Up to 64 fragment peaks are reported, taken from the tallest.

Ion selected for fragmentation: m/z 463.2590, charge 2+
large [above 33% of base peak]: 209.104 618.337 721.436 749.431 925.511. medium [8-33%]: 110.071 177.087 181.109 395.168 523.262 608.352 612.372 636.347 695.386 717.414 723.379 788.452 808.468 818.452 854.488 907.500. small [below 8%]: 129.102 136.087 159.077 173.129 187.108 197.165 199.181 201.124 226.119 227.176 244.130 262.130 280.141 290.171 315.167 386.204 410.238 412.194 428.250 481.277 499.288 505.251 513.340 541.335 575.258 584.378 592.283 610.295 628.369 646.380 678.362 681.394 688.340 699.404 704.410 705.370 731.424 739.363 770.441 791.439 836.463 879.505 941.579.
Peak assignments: 177.087 = y2; 290.171 = y3; 646.380 = y6; 717.414 = y7; 788.452 = y8; 209.104 = b2; 280.141 = b3; 395.168 = b4; 523.262 = b5; 636.347 = b6; 749.431 = b7; 836.463 = b8; 159.077 = y2-18; 513.340 = y5-18; 628.369 = y6-18; 699.404 = y7-18; 770.441 = y8-18; 505.251 = b5-18; 618.337 = b6-18; 731.424 = b7-18; 818.452 = b8-18; 181.109 = a2; 608.352 = a6; 721.436 = a7; 808.468 = a8; 925.511 = parent; 173.129 = LS-28 internal; 199.181 = LL-28 internal; 201.124 = LS internal; 227.176 = LL internal; 244.130 = DK internal; 315.167 = ADK internal; 386.204 = AADK internal; 428.250 = ADKL internal; 110.071 = immonium H
Sequence: HAADKLLSA - high, 99%
Modified residues: none | Calculated mass: 924.5029 Da | Matched intensity: 80% | Neutral mass: 924.503 Da

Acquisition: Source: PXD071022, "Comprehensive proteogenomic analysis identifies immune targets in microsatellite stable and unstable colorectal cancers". The sample under study is from Homo sapiens. Sample details: material: primary tumor tissue (colon); clinical group: colorectal adenocarcinoma; extract: HLA class I peptides (W6/32 immunoprecipitation). The spectra come from peptides that were not subjected to protease digestion. Mass spectrometer used: Orbitrap Ascend.